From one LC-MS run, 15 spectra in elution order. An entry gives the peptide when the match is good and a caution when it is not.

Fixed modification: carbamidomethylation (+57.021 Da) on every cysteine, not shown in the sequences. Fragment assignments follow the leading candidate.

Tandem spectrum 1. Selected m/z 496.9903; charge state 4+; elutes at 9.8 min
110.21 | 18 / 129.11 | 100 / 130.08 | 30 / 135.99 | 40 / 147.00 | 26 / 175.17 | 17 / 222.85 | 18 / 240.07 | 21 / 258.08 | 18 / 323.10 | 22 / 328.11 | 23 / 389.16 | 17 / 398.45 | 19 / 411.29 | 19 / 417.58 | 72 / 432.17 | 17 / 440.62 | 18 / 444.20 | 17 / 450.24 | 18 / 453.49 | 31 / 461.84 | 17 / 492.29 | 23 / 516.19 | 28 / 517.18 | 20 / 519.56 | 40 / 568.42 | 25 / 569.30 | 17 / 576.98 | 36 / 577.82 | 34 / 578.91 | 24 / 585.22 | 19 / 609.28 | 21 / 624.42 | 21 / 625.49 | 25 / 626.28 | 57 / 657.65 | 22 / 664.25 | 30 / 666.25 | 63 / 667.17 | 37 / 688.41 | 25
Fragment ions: immonium H = 110.21, immonium Y = 135.99, y1+ = 175.17, y3-NH3+ = 328.11, b3-NH3+ = 389.16, y11+++ = 417.58, y4+ = 432.17, y9++ = 519.56, y11++ = 626.28, b5+ = 664.25, y6+ = 666.25
Best candidate: KNYEEAPDDEKPHSGLR [firm, 99%]

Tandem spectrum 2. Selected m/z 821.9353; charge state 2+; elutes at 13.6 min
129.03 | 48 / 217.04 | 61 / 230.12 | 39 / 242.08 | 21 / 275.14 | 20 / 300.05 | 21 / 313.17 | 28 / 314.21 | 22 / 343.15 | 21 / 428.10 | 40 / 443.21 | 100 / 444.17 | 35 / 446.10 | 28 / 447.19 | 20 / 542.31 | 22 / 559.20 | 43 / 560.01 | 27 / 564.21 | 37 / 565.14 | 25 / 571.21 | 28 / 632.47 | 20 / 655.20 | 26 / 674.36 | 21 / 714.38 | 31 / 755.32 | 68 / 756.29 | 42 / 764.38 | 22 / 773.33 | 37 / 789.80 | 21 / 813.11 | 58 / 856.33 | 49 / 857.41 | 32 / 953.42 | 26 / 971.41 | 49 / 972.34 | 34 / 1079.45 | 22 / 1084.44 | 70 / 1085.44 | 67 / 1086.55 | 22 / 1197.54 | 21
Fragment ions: y1-H2O+ = 129.03, b2+ = 217.04, y2+ = 275.14, b3-H2O+ = 300.05, b4-H2O+ = 428.10, y4+ = 443.21, y4+ isotope = 444.17, b4+ = 446.10, b5+ = 559.20, y5+ = 571.21, b6-NH3+ = 655.20, y13++ = 714.38, y7+ = 755.32, y7+ isotope = 756.29, parent-H2O++ = 813.11, y8+ = 856.33, y8+ isotope = 857.41, y9-H2O+ = 953.42, y9+ = 971.41, y9+ isotope = 972.34, y10+ = 1084.44, y11+ = 1197.54
Best candidate: SETQILDTPSKPAQK [firm, 99%]

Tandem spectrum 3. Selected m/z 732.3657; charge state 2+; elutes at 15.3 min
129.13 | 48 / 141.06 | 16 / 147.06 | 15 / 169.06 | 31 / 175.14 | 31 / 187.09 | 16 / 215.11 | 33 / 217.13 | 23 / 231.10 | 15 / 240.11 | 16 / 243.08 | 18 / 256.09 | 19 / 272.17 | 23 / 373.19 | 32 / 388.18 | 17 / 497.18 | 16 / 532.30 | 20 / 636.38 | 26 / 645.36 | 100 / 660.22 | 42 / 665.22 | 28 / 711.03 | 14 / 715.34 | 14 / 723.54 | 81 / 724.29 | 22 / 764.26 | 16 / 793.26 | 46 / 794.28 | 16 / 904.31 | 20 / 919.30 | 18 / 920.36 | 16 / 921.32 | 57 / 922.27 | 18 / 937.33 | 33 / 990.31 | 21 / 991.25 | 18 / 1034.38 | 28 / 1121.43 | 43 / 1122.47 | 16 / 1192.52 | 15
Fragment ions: a2+ = 147.06, y1+ = 175.14, y2-H2O+ = 256.09, y3+ = 388.18, y11-H2O++ = 636.38, y11++ = 645.36, y5+ = 665.22, parent-H2O++ = 723.54, parent-NH3++ = 724.29, y6+ = 793.26, y6+ isotope = 794.28, y7-NH3+ = 904.31, y7+ = 921.32, y7+ isotope = 922.27, y8+ = 1034.38, y9+ = 1121.43, y9+ isotope = 1122.47, y10+ = 1192.52
Best candidate: SSPASLQQNYNVR [firm, 99%]

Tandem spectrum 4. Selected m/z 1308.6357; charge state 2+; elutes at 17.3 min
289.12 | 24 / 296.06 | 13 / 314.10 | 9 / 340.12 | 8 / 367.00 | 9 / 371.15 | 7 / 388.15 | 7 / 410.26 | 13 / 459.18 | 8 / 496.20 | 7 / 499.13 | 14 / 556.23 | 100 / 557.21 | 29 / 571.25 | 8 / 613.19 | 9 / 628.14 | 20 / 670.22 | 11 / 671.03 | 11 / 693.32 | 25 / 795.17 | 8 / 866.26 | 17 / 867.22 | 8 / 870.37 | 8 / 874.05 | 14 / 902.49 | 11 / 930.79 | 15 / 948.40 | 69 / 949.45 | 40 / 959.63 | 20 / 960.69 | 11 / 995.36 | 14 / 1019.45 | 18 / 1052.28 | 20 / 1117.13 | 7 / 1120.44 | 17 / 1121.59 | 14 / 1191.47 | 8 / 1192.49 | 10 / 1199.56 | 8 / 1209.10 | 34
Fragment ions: y3+ = 289.12, b4-H2O+ = 367.00, y4-NH3+ = 371.15, y4+ = 388.15, y5+ = 459.18, b5-H2O+ = 496.20, y6+ = 556.23, y6+ isotope = 557.21, b6+ = 571.25, b7+ = 628.14, y7+ = 693.32, b10-H2O+ = 795.17, b11+ = 870.37, y20++ = 874.05, y21++ = 902.49, y22++ = 930.79, y10+ = 948.40, y10+ isotope = 949.45, y23++ = 959.63, y11+ = 1019.45, y26++ = 1052.28, y12+ = 1120.44, y12+ isotope = 1121.59, y13+ = 1191.47, y29-H2O++ = 1199.56
Best candidate: (ac)-SAPSEGGAGGGPVGGGSTATAPSAHPAVAAK [firm, 99%]

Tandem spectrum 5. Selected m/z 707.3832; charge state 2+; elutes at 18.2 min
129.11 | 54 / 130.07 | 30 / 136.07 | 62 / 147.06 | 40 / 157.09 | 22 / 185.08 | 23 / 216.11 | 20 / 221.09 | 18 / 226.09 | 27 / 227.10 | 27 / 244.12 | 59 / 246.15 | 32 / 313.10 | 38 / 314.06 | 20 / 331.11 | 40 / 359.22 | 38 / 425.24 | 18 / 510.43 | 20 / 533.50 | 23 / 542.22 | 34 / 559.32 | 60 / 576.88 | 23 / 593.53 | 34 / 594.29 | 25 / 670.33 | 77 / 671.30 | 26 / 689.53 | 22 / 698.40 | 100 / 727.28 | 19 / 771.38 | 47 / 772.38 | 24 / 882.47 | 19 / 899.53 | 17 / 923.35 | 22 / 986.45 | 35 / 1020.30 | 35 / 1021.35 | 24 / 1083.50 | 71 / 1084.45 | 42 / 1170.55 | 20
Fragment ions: y1-H2O+ = 129.11, y1+ = 147.06, a2+ = 216.11, b2-H2O+ = 226.09, b2+ = 244.12, y2+ = 246.15, b3-H2O+ = 313.10, b3+ = 331.11, y3+ = 359.22, y10-H2O++ = 533.50, y10++ = 542.22, y11-H2O++ = 576.88, y6+ = 670.33, y6+ isotope = 671.30, parent-H2O++ = 698.40, b7-NH3+ = 727.28, y7+ = 771.38, y7+ isotope = 772.38, y8-NH3+ = 882.47, y8+ = 899.53, y9+ = 986.45, y10+ = 1083.50, y10+ isotope = 1084.45, y11+ = 1170.55
Best candidate: QDSPSQTPTIIVK [firm, 99%]

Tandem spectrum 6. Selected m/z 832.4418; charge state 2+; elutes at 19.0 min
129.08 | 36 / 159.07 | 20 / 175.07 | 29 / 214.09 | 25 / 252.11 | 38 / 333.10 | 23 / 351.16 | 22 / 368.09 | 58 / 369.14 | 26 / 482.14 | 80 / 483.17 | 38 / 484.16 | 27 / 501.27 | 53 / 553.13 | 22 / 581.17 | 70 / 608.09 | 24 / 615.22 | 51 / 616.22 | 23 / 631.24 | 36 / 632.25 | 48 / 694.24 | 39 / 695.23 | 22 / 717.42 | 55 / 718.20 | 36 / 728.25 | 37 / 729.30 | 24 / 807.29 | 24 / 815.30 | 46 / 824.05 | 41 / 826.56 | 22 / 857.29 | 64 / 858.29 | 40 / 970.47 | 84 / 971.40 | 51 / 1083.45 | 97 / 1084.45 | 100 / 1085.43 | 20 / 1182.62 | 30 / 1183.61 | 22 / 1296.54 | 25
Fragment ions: y1+ = 175.07, b3+ = 368.09, b4+ = 482.14, y4+ = 501.27, a5+ = 553.13, b5+ = 581.17, y5+ = 615.22, y5+ isotope = 616.22, b6+ = 694.24, b6+ isotope = 695.23, y12++ = 717.42, y6+ = 728.25, b7+ = 807.29, y7+ = 857.29, y7+ isotope = 858.29, y8+ = 970.47, y8+ isotope = 971.40, y9+ = 1083.45, y10+ = 1182.62, y10+ isotope = 1183.61, y11+ = 1296.54
Best candidate: TEHNVLIEINPQTR [firm, 99%]

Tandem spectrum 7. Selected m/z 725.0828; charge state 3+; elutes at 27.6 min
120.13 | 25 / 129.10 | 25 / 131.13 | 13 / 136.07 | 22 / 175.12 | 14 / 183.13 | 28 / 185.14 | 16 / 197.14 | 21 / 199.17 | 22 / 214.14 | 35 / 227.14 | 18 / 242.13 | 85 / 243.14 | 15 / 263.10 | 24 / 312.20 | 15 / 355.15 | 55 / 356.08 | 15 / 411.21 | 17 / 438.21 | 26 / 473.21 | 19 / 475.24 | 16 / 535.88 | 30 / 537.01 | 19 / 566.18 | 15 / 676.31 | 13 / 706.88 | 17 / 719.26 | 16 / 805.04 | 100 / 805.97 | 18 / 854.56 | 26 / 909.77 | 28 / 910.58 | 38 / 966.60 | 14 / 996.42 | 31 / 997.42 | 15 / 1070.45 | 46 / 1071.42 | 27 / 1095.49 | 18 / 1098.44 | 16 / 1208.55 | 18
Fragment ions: y1+ = 175.12, a2+ = 214.14, b2+ = 242.13, b3+ = 355.15, b3+ isotope = 356.08, y11++ = 535.88, y15++ = 706.88, parent-H2O+++ = 719.26, y17++ = 805.04, y9-H2O+ = 854.56, y19++ = 909.77, y20++ = 966.60, y11+ = 1070.45, y11+ isotope = 1071.42
Best candidate: QLIPIPVVDGAPTGGVAEVGKR [good, 90%]

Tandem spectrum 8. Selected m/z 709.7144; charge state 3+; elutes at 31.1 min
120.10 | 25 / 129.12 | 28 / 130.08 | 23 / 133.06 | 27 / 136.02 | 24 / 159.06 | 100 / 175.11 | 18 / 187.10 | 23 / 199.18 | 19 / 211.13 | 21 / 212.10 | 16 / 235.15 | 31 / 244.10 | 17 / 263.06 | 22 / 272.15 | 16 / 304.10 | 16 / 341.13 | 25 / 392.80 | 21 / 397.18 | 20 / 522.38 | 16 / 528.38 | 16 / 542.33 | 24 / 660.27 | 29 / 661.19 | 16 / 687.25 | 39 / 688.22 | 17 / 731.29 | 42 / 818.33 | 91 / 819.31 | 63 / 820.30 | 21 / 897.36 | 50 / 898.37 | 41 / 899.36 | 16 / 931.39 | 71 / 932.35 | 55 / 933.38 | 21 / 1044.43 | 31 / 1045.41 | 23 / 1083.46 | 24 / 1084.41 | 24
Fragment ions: immonium W = 159.06, y1+ = 175.11, b4++ = 244.10, y2+ = 304.10, b7++ = 392.80, b9++ = 542.33, y5+ = 660.27, y5+ isotope = 661.19, b6+ = 687.25, b6+ isotope = 688.22, y6+ = 731.29, y7+ = 818.33, b8+ = 897.36, y8+ = 931.39, y9+ = 1044.43, y9+ isotope = 1045.41, b9+ = 1083.46
Best candidate: KCPTSIPLWILSANLEER [firm, 99%]

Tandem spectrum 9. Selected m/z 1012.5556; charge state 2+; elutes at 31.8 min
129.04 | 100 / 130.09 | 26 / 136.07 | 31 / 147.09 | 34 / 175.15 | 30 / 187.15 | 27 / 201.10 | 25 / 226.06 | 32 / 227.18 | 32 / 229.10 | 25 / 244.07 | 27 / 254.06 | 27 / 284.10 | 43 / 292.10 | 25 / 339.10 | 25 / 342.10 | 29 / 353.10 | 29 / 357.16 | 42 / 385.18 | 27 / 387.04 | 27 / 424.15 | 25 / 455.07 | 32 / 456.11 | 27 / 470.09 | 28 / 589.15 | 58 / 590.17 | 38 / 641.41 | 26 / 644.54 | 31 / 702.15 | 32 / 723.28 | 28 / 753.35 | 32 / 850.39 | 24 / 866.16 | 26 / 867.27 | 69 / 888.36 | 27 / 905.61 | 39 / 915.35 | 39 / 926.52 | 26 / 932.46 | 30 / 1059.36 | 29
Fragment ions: y1-H2O+ = 129.04, y1+ = 147.09, y2-NH3+ = 244.07, b2+ = 292.10, b6+ = 644.54, y17++ = 867.27, b9+ = 915.35
Best candidate: YKPGVVSALVSLYLGTDNK [tentative, 60%]

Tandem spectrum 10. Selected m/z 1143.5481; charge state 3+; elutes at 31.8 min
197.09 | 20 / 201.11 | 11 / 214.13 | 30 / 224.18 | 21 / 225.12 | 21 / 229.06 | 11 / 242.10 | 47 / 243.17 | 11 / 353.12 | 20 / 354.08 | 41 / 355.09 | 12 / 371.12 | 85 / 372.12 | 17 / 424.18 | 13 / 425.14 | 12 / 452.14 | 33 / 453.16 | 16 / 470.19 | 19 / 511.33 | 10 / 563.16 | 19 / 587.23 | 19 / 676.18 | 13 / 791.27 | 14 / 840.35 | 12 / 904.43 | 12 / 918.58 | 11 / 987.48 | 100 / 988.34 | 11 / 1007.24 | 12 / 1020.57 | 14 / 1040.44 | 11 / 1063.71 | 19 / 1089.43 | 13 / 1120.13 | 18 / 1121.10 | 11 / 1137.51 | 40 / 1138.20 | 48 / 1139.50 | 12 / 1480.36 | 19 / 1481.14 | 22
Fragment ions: a2+ = 214.13, b2-NH3+ = 225.12, b2+ = 242.10, b3-H2O+ = 353.12, b3-NH3+ = 354.08, b3-NH3+ isotope = 355.09, b3+ = 371.12, b3+ isotope = 372.12, b4-H2O+ = 452.14, b4+ = 470.19, y5+ = 563.16, y6+ = 676.18, y25+++ = 987.48, parent-H2O+++ = 1137.51, y25++ = 1480.36
Best candidate: QLEVPGEEEEIVEEVREEEQMQIIGETEK [tentative, 60%]

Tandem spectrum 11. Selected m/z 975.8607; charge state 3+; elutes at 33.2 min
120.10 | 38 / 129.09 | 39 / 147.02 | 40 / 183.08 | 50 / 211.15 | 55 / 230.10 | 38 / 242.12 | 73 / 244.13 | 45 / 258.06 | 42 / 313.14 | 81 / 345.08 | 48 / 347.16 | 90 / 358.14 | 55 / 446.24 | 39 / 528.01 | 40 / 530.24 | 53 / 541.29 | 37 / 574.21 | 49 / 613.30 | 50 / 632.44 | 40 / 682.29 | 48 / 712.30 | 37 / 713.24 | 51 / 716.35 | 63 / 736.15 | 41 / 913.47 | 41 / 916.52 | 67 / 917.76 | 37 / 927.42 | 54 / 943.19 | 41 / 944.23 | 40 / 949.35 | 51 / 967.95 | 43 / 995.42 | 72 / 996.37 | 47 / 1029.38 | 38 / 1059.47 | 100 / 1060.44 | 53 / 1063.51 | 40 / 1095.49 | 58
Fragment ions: y1+ = 147.02, b2+ = 242.12, b3+ = 313.14, y3+ = 347.16, y4+ = 446.24, y11++ = 530.24, b5+ = 541.29, y6+ = 574.21, y8+ = 716.35, y21++ = 1029.38, y11+ = 1059.47, y11+ isotope = 1060.44
Best candidate: IQALDAVASNAVLGLSQNTPVM(ox)AAGAVVTK [good, 90%]

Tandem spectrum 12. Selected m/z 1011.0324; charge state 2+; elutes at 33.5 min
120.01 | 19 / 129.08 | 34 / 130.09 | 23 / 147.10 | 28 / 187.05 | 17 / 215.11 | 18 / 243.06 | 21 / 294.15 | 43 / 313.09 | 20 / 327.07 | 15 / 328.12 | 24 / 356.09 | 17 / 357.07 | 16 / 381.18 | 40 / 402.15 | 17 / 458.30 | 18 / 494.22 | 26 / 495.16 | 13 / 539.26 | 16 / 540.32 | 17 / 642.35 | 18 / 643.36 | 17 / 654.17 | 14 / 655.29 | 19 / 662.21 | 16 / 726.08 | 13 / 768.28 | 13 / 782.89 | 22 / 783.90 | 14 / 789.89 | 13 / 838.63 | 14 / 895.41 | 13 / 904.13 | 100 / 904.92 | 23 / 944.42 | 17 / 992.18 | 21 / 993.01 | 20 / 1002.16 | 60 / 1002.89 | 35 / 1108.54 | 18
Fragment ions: immonium F = 120.01, y1-H2O+ = 129.08, y1+ = 147.10, a2+ = 187.05, b2+ = 215.11, y2+ = 294.15, b3+ = 328.12, y3+ = 381.18, y4+ = 494.22, b6-NH3+ = 655.29, y12++ = 726.08, b7-NH3+ = 768.28, y13++ = 782.89, b8-H2O+ = 895.41, y15++ = 904.13, parent-H2O++ = 1002.16, parent-NH3++ = 1002.89, y9+ = 1108.54
Best candidate: VDLENTIQSLREELSFK [firm, 99%]

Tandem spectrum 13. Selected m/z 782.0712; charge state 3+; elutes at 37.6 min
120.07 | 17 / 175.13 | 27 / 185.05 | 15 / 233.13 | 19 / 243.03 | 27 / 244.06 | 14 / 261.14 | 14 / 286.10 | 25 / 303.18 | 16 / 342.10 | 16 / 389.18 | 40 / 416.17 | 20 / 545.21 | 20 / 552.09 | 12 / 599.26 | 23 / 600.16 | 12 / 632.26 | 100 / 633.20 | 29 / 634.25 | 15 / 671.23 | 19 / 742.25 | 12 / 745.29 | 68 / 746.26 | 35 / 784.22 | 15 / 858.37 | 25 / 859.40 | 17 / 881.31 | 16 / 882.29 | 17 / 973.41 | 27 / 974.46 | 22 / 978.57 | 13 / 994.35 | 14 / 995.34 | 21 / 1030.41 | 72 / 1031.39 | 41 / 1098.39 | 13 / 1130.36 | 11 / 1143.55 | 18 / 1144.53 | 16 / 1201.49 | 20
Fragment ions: immonium F = 120.07, y1+ = 175.13, a2+ = 233.13, b2-H2O+ = 243.03, b2+ = 261.14, y2-NH3+ = 286.10, y2+ = 303.18, b3+ = 389.18, y3+ = 416.17, y4+ = 545.21, b5+ = 599.26, b5+ isotope = 600.16, y5+ = 632.26, y5+ isotope = 633.20, y6+ = 745.29, y6+ isotope = 746.26, b7+ = 784.22, y7+ = 858.37, y7+ isotope = 859.40, y8+ = 973.41, y18++ = 978.57, y9+ = 1030.41, y9+ isotope = 1031.39, b10+ = 1130.36, y10+ = 1143.55, y10+ isotope = 1144.53, b11+ = 1201.49
Best candidate: FLQPIGQCDAALGDLLSELQR [firm, 99%]

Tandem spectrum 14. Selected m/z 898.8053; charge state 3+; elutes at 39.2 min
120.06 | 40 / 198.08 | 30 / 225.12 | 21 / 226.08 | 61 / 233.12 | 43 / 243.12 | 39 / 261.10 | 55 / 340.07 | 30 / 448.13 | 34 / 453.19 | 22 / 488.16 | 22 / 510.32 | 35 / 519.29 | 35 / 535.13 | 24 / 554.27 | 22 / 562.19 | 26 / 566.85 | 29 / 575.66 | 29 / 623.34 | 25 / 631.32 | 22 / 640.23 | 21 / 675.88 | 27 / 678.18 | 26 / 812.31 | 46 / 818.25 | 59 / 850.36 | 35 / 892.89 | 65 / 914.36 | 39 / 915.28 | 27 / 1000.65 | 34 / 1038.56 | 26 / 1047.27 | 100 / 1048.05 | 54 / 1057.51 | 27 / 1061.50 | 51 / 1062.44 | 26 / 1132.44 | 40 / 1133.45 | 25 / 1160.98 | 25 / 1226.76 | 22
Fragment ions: immonium F = 120.06, b2-H2O+ = 225.12, b2+ = 243.12, b3+ = 340.07, y4+ = 535.13, a5+ = 554.27, y10++ = 566.85, y11++ = 623.34, b11++ = 640.23, b12++ = 675.88, b6-NH3+ = 678.18, y22+++ = 818.25, parent-H2O+++ = 892.89, y8+ = 914.36, y8+ isotope = 915.28, y18++ = 1000.65, y19++ = 1057.51, y9+ = 1061.50, y9+ isotope = 1062.44, y10+ = 1132.44, y10+ isotope = 1133.45, y22++ = 1226.76
Best candidate: QNPQNLTQILEAVIAFGNAHLM(ox)QK [good, 90%]

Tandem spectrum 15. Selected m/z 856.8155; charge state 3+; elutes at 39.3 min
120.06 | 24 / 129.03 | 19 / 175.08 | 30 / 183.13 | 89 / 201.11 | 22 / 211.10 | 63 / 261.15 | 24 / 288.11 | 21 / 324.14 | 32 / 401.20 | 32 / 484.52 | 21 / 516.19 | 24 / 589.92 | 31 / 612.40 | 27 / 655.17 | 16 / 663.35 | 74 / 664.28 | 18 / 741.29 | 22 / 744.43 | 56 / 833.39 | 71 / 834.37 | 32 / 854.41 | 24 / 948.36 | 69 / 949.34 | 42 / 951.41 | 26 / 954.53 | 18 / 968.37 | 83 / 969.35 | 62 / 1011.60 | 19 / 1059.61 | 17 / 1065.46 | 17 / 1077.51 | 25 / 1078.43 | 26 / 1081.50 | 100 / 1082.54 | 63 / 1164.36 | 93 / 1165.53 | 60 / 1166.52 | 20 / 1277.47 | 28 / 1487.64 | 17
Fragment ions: immonium F = 120.06, y1+ = 175.08, y3++ = 201.11, y2+ = 288.11, y3+ = 401.20, b9++ = 484.52, y4+ = 516.19, b11++ = 589.92, b6+ = 612.40, y5+ = 663.35, y5+ isotope = 664.28, b7+ = 741.29, y13++ = 744.43, y7+ = 833.39, y7+ isotope = 834.37, b8+ = 854.41, y8+ = 948.36, y8+ isotope = 949.34, b9-NH3+ = 951.41, b9+ = 968.37, b9+ isotope = 969.35, y9+ = 1077.51, b10+ = 1081.50, b10+ isotope = 1082.54, y10+ or y21++ = 1164.36, y11+ = 1277.47, y13+ = 1487.64
Best candidate: KLAVAEELNIPILSEDGLFDLIR [firm, 99%]

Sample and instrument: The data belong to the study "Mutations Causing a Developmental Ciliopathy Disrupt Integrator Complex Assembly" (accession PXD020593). Species in the dataset: Drosophila melanogaster and Homo sapiens. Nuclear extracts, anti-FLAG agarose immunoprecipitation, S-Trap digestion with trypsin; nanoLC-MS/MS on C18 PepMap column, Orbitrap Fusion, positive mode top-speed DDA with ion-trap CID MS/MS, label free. Recorded for this sample: strain: S2. Protease used: trypsin. Run on Orbitrap Fusion. Fragments were measured at unit resolution, so match them within 0.5 m/z.